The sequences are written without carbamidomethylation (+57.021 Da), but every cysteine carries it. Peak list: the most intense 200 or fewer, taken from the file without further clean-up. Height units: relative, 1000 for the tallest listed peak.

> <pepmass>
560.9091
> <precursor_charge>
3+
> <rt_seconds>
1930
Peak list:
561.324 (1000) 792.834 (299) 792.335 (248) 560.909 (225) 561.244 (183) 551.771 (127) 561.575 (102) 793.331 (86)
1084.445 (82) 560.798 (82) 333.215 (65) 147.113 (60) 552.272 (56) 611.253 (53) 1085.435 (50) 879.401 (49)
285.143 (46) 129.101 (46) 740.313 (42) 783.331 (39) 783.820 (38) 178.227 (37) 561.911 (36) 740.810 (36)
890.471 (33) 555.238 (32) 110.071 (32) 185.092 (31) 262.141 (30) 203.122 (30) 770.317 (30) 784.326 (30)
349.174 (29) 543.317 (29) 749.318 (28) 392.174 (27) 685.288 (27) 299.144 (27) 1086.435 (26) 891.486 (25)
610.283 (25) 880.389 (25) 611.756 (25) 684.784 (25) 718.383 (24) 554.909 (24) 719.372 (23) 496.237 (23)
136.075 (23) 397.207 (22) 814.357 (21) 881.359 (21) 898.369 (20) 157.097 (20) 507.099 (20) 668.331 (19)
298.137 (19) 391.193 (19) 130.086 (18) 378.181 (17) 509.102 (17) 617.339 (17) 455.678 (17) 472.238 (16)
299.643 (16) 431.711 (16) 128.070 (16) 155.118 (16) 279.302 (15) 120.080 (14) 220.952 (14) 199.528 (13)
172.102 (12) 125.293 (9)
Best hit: PSQFHGEQCNFSDK
Est. probability: 99%
Modified residues: only the fixed ones | Chemical formula: C71H101N21O25S | Calculated monoisotopic mass: 1679.6998 Da | Error: +3.4 ppm | Matched intensity: 50% | Order not fixed by the main ion series: G6-E7
Peak identities: y1 at 147.11, y2 at 262.14, y3 at 349.17, y4 at 496.24, y5 at 610.28, y6 at 770.32, y7 at 898.37, y9 at 1084.45, y10²⁺ at 611.25, y11²⁺ at 684.78, y13²⁺ at 792.34, b2 at 185.09, b5²⁺ at 299.14, b7 at 783.33, b7²⁺ at 392.17, y1-H2O at 129.10, y1-NH3 at 130.09, y7-NH3 at 881.36, y12-NH3²⁺ at 740.31, y13-NH3²⁺ at 783.82, a2 at 157.10, parent-H2O³⁺ at 554.91, parent-NH3³⁺ at 555.24, parent³⁺ at 560.91, Imm-H at 110.07, Imm-F at 120.08, b5²⁺ isotope at 299.64, parent³⁺ isotope at 561.24, parent³⁺ 2nd isotope at 561.58, parent³⁺ 3rd isotope at 561.91, y10²⁺ isotope at 611.76, y11²⁺ isotope at 685.29, y12-NH3²⁺ isotope at 740.81, y13-NH3²⁺ isotope at 784.33, y13²⁺ isotope at 792.83, y13²⁺ 2nd isotope at 793.33

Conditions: Proteins were subjected to digestion with trypsin. The mass spectrometer used was Orbitrap Fusion Lumos, with HCD as the fragmentation method.